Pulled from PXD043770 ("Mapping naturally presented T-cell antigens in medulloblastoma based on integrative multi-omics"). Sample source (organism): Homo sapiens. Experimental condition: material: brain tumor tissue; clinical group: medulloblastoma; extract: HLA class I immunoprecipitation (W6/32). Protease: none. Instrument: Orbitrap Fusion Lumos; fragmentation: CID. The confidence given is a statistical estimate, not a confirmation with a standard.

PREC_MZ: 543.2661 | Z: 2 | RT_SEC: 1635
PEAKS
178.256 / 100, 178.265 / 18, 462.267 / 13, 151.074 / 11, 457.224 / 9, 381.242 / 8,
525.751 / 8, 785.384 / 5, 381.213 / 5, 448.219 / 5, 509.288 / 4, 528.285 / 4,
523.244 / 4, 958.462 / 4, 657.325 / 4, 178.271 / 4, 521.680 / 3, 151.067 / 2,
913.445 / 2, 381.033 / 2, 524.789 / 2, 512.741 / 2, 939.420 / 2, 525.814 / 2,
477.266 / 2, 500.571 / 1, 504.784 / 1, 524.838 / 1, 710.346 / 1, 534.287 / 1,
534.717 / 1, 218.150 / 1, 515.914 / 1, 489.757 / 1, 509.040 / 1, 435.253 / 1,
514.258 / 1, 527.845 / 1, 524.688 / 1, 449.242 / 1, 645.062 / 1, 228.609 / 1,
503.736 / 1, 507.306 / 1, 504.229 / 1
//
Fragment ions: 457.224 = y7^2+ | 785.384 = y6 | 381.213 = y3 | 448.219 = y7-H2O^2+ | 528.285 = y4 | 657.325 = y5 | 913.445 = y7 | 939.420 = b8 | 218.150 = y2
Ranked matches:
* ATQQEFYAK | good, 90%
Formula: C49H72N12O16
Cleavages seen: 7 of 8
Protein match: Huntingtin-interacting protein 1-related protein (HIP1R, O75146)
Measured neutral mass: 1084.518 Da